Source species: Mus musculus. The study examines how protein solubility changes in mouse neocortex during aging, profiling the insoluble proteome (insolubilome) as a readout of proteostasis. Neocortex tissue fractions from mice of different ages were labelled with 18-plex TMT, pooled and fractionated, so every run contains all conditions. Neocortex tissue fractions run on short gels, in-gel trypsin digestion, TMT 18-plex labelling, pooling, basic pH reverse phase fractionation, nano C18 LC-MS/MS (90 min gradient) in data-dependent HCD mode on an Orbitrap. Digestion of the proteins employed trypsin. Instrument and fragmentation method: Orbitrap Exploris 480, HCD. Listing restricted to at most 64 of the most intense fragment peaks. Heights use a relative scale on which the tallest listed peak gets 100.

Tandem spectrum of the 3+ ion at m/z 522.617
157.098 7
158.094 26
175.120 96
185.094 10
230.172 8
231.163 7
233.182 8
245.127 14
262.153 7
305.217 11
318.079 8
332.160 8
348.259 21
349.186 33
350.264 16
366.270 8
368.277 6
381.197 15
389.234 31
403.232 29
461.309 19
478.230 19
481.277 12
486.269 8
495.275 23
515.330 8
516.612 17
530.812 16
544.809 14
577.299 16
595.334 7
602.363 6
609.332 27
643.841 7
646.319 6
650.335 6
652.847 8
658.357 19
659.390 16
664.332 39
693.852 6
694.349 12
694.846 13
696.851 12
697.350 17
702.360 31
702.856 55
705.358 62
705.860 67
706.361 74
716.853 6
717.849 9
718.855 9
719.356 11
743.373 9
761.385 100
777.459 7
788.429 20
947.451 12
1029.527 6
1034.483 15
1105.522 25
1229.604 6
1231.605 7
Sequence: [+304.2071]-RASGEPSVESSR
Reliability: 0.99
Modified residues: a TMTpro tag on the N-terminus | Monoisotopic mass: 1564.8130 Da | Explained intensity: 52% | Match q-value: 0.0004 | Taxon: Mus musculus | Observed mass: 1564.829 Da
Fragment matches:
157.10: internal-PS-CO
158.09: y_1-NH3
175.12: y_1
185.09: internal-PS
231.16: b_1^2
245.13: y_2-NH3
262.15: y_2
305.22: intact tag
332.16: y_3-NH3
349.19: y_3
381.20: y_7^2
403.23: b_5^2
478.23: y_4
486.27: b_7-H2O^2
495.28: b_7^2
515.33: b_2-NH3
516.61: precursor-H2O^3
544.81: b_8^2
577.30: y_5
602.36: b_3-NH3
609.33: b_9^2
643.84: b_10-H2O^2
646.32: y_6-H2O
652.85: b_10^2
659.39: b_4-NH3
664.33: y_6
743.37: y_7-H2O
761.39: y_7
788.43: b_5-NH3
947.45: y_9
1034.48: y_10
1105.52: y_11